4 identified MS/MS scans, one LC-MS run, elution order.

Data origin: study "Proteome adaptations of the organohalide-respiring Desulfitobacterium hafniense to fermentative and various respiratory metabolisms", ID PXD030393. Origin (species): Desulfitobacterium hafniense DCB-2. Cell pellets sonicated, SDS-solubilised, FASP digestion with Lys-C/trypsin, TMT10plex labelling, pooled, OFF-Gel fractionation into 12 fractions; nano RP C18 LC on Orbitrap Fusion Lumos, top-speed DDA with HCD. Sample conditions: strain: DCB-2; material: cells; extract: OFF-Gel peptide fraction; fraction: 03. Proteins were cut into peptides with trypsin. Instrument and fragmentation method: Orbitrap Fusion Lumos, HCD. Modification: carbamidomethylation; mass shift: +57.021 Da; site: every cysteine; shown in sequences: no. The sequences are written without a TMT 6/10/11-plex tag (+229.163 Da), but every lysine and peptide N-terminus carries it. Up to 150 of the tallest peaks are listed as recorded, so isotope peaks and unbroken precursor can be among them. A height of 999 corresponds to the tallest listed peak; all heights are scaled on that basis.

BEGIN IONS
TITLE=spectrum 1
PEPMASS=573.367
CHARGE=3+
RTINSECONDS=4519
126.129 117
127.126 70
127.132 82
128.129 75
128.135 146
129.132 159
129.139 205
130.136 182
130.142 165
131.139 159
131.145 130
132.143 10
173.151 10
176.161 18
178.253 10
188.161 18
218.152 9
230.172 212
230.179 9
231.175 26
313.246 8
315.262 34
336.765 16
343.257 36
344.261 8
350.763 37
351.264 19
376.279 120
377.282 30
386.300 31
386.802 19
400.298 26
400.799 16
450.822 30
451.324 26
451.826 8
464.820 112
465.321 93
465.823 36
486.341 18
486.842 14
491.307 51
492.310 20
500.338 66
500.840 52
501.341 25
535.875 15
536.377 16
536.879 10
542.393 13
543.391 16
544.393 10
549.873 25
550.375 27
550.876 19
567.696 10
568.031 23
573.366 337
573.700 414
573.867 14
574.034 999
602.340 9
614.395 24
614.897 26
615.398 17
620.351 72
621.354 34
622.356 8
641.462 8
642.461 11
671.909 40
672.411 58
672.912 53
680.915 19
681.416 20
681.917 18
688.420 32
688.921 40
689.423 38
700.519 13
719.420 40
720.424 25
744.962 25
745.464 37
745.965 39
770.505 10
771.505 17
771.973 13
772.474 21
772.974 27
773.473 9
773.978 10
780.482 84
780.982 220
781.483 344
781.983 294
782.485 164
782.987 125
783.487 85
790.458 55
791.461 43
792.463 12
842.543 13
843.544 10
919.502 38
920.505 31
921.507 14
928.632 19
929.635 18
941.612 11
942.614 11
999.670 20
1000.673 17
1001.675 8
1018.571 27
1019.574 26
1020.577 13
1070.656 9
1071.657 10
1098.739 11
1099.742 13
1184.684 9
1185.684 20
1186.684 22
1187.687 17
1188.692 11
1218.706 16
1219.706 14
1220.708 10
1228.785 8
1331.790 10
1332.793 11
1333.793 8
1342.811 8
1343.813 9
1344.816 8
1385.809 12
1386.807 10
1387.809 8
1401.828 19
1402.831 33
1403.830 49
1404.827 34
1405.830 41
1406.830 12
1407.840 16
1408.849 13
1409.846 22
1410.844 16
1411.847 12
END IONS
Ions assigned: y1 +K (376.279); y2 +D (491.307); y3 +E (620.351); y4 +V (719.420); y5 +A (790.458); y6 +E (919.502); y7 +V (1018.571); y8++ +K (688.420); b1 +I (343.257); b2 +K (700.519); b2++ (350.763); b3++ +V (400.298); b4 +E (928.632); b4++ (464.820); b5 +A (999.670); b5++ (500.338); b6 +V (1098.739); b6++ (549.873); b7++ +E (614.395); b8 +D (1342.811); b8++ (671.909); y3-H2O (602.340); a1 (315.262); parent+++ (573.366); intact tag (230.172); reporter ion (126.129); reporter ion (127.126); reporter ion (127.132); reporter ion (128.129); reporter ion (128.135); reporter ion (129.132); reporter ion (129.139); reporter ion (130.136); reporter ion (130.142); reporter ion (131.139); reporter ion (131.145); reporter ion isotope (132.143); intact tag isotope (231.175); b1 isotope (344.261); b2++ isotope (351.264); y1 isotope (377.282); b3++ isotope (400.799); b4++ isotope (465.321); b4++ 2nd isotope (465.823); y2 isotope (492.310); b5++ isotope (500.840); b5++ 2nd isotope (501.341); b6++ isotope (550.375); b6++ 2nd isotope (550.876); parent+++ isotope (573.700); b7++ isotope (614.897); b7++ 2nd isotope (615.398); y3 isotope (621.354); y3 2nd isotope (622.356); b8++ isotope (672.411); b8++ 2nd isotope (672.912); y8++ isotope (688.921); y8++ 2nd isotope (689.423); y4 isotope (720.424); y5 isotope (791.461); y5 2nd isotope (792.463); y6 isotope (920.505); y6 2nd isotope (921.507); b4 isotope (929.635); b5 isotope (1000.673); b5 2nd isotope (1001.675); y7 isotope (1019.574); y7 2nd isotope (1020.577); b6 isotope (1099.742); b8 isotope (1343.813); b8 2nd isotope (1344.816)
Call: IKVEAVEDK (confidence 99%)
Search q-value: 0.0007 | Protein: ATPase AAA-2 domain protein (Dhaf_0389, B8G1T3) | Position in protein: 800-808

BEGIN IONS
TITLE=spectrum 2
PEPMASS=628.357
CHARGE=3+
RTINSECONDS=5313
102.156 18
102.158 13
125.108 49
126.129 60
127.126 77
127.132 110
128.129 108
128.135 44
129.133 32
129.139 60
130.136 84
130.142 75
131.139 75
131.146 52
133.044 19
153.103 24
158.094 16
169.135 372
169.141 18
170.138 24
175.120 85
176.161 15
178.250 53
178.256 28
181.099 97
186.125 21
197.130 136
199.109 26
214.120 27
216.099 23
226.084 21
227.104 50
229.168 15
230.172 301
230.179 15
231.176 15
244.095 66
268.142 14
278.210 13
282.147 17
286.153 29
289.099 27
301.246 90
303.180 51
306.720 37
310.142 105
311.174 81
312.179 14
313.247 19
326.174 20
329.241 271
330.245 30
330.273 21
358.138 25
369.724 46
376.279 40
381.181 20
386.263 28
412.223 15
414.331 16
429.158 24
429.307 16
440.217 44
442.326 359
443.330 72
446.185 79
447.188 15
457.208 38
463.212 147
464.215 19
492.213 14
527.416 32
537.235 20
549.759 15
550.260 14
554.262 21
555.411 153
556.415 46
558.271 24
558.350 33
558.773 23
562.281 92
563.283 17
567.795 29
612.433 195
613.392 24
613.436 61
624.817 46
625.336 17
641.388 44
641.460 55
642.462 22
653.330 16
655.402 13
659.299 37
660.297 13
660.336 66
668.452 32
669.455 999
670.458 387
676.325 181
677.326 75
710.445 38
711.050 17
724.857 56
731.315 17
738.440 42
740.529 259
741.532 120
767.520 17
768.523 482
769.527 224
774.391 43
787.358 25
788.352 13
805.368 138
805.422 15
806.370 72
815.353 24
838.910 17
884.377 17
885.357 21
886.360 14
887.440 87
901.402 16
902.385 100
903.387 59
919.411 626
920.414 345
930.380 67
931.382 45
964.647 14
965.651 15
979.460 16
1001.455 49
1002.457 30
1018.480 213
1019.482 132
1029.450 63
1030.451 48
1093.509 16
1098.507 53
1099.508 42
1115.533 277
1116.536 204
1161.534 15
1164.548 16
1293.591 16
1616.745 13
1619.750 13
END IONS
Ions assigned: y1 +R (175.120); y2 +Q (303.180); y3 +C (463.212); y4 +V (562.281); y5 +N (676.325); y6 +E (805.368); y7 +N (919.411); y8 +V (1018.480); y9 +P (1115.533); y9++ (558.271); b1 +V (329.241); b2 +I (442.326); b3 +I (555.411); b4 +G (612.433); b5 +G (669.455); b6 +V (768.523); b8 +PV (964.647); y1-NH3 (158.094); y2-NH3 (286.153); y3-NH3 (446.185); y5-NH3 (659.299); y6-H2O (787.358); y7-H2O (901.402); y7-NH3 (902.385); y8-NH3 (1001.455); y9-NH3 (1098.507); y9-NH3++ (549.759); a1 (301.246); a2 (414.331); a3 (527.416); a5 (641.460); a6 (740.529); internal VP-CO (169.135); internal VN-CO (186.125); internal VP (197.130); internal VN (214.120); internal NE-CO (216.099); internal NE-H2O (226.084); internal NE (244.095); internal CQ (289.099); internal PVN (311.174); internal NEN (358.138); internal PVNE (440.217); internal VNEN (457.208); internal PVNEN (554.262); internal PVNENV (653.330); immonium C(cam) (133.044); intact tag (230.172); reporter ion (126.129); reporter ion (127.126); reporter ion (127.132); reporter ion (128.129); reporter ion (128.135); reporter ion (129.133); reporter ion (129.139); reporter ion (130.136); reporter ion (130.142); reporter ion (131.139); reporter ion (131.146); internal VP-CO isotope (170.138); intact tag isotope (231.176); internal PVN isotope (312.179); b1 isotope (330.245); b2 isotope (443.330); y3-NH3 isotope (447.188); y3 isotope (464.215); y9-NH3++ isotope (550.260); b3 isotope (556.415); y9++ isotope (558.773); y4 isotope (563.283); b4 isotope (613.436); a5 isotope (642.462); y5-NH3 isotope (660.297); b5 isotope (670.458); y5 isotope (677.326); a6 isotope (741.532); b6 isotope (769.527); y6 isotope (806.370); y7-NH3 isotope (903.387); y7 isotope (920.414); b8 isotope (965.651); y8-NH3 isotope (1002.457); y8 isotope (1019.482); y9-NH3 isotope (1099.508); y9 isotope (1116.536)
Call: VIIGGVPVNENVCQR (confidence 99%)
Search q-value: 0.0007 | Protein: Cobalamin B12-binding domain protein (Dhaf_0720, B8FVZ8) | Position in protein: 175-189

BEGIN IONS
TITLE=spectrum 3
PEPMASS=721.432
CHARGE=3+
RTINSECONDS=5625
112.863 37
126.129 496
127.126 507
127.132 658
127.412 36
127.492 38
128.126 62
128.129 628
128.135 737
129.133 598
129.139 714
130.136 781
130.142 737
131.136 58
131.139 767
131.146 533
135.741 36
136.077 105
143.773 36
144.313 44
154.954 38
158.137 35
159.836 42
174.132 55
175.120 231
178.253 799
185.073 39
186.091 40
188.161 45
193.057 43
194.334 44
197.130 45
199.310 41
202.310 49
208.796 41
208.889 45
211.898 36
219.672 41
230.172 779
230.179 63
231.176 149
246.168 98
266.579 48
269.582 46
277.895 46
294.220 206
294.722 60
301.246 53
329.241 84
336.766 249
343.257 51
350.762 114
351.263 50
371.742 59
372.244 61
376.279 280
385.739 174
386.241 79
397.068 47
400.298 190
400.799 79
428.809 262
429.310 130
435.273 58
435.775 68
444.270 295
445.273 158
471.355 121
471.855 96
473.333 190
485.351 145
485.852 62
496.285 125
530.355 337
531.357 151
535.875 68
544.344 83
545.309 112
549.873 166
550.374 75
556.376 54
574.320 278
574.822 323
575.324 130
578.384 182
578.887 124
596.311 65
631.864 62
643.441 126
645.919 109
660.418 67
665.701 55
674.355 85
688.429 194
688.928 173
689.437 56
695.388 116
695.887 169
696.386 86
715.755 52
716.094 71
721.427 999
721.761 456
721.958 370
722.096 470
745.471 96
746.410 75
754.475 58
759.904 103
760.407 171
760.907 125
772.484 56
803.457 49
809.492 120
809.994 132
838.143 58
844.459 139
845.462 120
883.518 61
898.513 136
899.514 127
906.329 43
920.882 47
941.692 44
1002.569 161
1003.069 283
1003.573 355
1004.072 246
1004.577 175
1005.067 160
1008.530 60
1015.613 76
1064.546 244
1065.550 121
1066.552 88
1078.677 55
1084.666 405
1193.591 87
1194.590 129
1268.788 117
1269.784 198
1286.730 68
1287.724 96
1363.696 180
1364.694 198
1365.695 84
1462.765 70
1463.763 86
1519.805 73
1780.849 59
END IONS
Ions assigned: y1 +R (175.120); y4 +IQE (545.309); y5 +E (674.355); y7 +GL (844.459); y9 +GY (1064.546); y10 +E (1193.591); y12 +GL (1363.696); y13 +V (1462.765); b1++ +K (294.220); b2++ +I (350.762); b3++ +V (400.298); b4++ +G (428.809); b5++ +L (485.351); b6++ +E (549.873); b7++ +G (578.384); b9++ +YG (688.429); b11++ +LE (809.492); parent-NH3+++ (715.755); parent+++ (721.427); immonium Y (136.077); intact tag (230.172); reporter ion (126.129); reporter ion (127.126); reporter ion (127.132); reporter ion (128.126); reporter ion (128.129); reporter ion (128.135); reporter ion (129.133); reporter ion (129.139); reporter ion (130.136); reporter ion (130.142); reporter ion (131.136); reporter ion (131.139); reporter ion (131.146); intact tag isotope (231.176); b1++ isotope (294.722); b2++ isotope (351.263); b3++ isotope (400.799); b4++ isotope (429.310); b5++ isotope (485.852); b6++ isotope (550.374); b7++ isotope (578.887); b9++ isotope (688.928); parent-NH3+++ isotope (716.094); parent+++ isotope (721.761); parent+++ 2nd isotope (722.096); b11++ isotope (809.994); y7 isotope (845.462); y9 isotope (1065.550); y9 2nd isotope (1066.552); y10 isotope (1194.590); y12 isotope (1364.694); y12 2nd isotope (1365.695); y13 isotope (1463.763)
Call: KIVGLEGYGLEIQER (confidence 99%)
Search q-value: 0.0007 | Protein: Riboflavin biosynthesis protein RibBA (ribBA, B8FXB5) | Position in protein: 358-372

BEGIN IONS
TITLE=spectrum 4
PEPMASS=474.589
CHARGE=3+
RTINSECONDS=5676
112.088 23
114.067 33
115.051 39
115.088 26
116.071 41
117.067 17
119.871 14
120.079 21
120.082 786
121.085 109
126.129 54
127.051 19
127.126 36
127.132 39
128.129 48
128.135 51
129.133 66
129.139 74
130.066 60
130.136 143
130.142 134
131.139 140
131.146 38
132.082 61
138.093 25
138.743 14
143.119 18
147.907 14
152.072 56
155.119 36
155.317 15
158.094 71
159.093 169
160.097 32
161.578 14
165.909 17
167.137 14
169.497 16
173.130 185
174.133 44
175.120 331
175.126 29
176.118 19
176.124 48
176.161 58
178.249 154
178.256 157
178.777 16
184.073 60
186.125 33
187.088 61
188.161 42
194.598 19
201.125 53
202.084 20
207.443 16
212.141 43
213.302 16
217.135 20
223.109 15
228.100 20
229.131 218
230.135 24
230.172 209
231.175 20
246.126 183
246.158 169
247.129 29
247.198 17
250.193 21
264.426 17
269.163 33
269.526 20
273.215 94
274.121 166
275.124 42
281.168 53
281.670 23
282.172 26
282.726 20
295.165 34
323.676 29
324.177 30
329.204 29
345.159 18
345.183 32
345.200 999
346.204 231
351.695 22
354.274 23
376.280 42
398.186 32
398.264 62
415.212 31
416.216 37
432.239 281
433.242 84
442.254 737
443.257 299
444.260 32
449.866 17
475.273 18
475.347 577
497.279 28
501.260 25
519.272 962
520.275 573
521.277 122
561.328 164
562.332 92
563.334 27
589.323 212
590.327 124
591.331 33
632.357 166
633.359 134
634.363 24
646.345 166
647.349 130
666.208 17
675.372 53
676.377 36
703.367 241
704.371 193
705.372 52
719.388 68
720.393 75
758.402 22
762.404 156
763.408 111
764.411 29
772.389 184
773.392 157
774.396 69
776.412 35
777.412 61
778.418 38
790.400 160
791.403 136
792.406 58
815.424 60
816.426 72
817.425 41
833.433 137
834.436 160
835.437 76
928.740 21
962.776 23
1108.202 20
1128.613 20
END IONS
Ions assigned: y1 +R (175.120); y2 +A (246.158); y3 +W (432.239); y4 +S (519.272); y5 +I (632.357); y6 +S (719.388); y7 +G (776.412); y8 +G (833.433); b1 +D (345.200); b2 +P (442.254); b3 +F (589.323); b4 +G (646.345); b5 +G (703.367); b6 +S (790.400); y1-NH3 (158.094); y2-NH3 (229.131); y3-NH3 (415.212); y4-H2O (501.260); y7-H2O (758.402); y8-H2O (815.424); b6-H2O (772.389); a3 (561.328); a5 (675.372); a6 (762.404); internal GG (115.051); internal SI-CO (173.130); internal GGS-H2O (184.073); internal SI (201.125); internal GGS (202.084); internal SW-CO (246.126); internal SW (274.121); internal SWA (345.159); immonium R-NH3 (112.088); immonium F (120.082); immonium W (159.093); intact tag (230.172); reporter ion (126.129); reporter ion (127.126); reporter ion (127.132); reporter ion (128.129); reporter ion (128.135); reporter ion (129.133); reporter ion (129.139); reporter ion (130.136); reporter ion (130.142); reporter ion (131.139); reporter ion (131.146); immonium F isotope (121.085); immonium W isotope (160.097); internal SI-CO isotope (174.133); y1 isotope (176.124); y2-NH3 isotope (230.135); intact tag isotope (231.175); internal SW-CO isotope (247.129); internal SW isotope (275.124); b1 isotope (346.204); y3 isotope (433.242); b2 isotope (443.257); b2 2nd isotope (444.260); y4 isotope (520.275); y4 2nd isotope (521.277); a3 isotope (562.332); a3 2nd isotope (563.334); b3 isotope (590.327); b3 2nd isotope (591.331); y5 isotope (633.359); y5 2nd isotope (634.363); b4 isotope (647.349); a5 isotope (676.377); b5 isotope (704.371); b5 2nd isotope (705.372); a6 isotope (763.408); a6 2nd isotope (764.411); b6-H2O isotope (773.392); b6-H2O 2nd isotope (774.396); b6 isotope (791.403); b6 2nd isotope (792.406)
Call: DPFGGSISWAR (confidence 99%)
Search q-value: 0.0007 | Protein: 3-chloro-4-hydroxyphenylacetate reductive dehalogenase (cprA, P81594) | Position in protein: 122-132